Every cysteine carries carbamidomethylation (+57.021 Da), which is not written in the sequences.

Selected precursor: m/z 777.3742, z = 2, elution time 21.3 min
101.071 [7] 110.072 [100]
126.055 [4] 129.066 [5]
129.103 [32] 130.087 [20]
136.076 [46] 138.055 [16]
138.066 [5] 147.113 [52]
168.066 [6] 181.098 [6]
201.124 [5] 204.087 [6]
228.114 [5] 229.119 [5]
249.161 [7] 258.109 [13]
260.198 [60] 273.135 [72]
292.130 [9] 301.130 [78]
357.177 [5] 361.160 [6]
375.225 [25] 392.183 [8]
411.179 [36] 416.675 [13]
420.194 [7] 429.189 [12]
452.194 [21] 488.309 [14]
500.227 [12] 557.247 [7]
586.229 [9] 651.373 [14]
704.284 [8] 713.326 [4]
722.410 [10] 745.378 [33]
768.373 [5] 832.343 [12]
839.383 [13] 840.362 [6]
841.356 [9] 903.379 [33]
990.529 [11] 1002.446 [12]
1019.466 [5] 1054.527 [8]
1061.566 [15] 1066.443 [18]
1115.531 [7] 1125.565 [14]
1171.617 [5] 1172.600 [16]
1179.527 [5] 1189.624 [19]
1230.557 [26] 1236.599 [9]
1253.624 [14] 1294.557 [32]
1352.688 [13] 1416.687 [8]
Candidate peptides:
1. HYQAGM[+15.9949]QAYIDIK (confident)
Intensity explained: 87%
Backbone bonds with an ion: 12 of 12
Precursor neutral mass: 1552.734 Da
Explained peaks: y1 = 147.113; y2 = 260.198; y3 = 375.225; y4 = 488.309; y5 = 651.373; y6 = 722.410; y9 = 1054.527; y10 = 1125.565; y11 = 1253.624; y12 = 1416.687; b2 = 301.130; b3 = 429.189; b4 = 500.227; b5 = 557.247; b6 = 704.284; b7 = 832.343; b7++ = 416.675; b8 = 903.379; b8++ = 452.194; b9 = 1066.443; b10 = 1179.527; b11 = 1294.557; y1-H2O = 129.103; y1-NH3 = 130.087; y9-CH4SO = 990.529; y10-CH4SO = 1061.566; y11-CH4SO = 1189.624; y11-NH3 = 1236.599; y12-CH4SO = 1352.688; b3-H2O = 411.179; b8-CH4SO = 839.383; b9-CH4SO = 1002.446; b10-CH4SO = 1115.531; b11-CH4SO = 1230.557; a2 = 273.135; precursor-CH4SO++ = 745.378; precursor-H2O++ = 768.373; internal-AG = 129.066; internal-ID-CO = 201.124; internal-ID = 229.119; internal-YQ = 292.130; internal-YID = 392.183; immonium Q = 101.071; immonium H = 110.072; immonium Y = 136.076

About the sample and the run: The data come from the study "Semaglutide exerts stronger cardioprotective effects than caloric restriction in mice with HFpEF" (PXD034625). Taxonomy: Mus musculus. Aged female mice were fed a high-fat diet with angiotensin II infusion to model HFpEF, then treated with semaglutide, vehicle or pair feeding, and compared with chow controls. Left ventricle and plasma proteomes were measured. Conditions of this sample: material: blood plasma. The proteins had been digested by trypsin. Method used for fragmentation: HCD.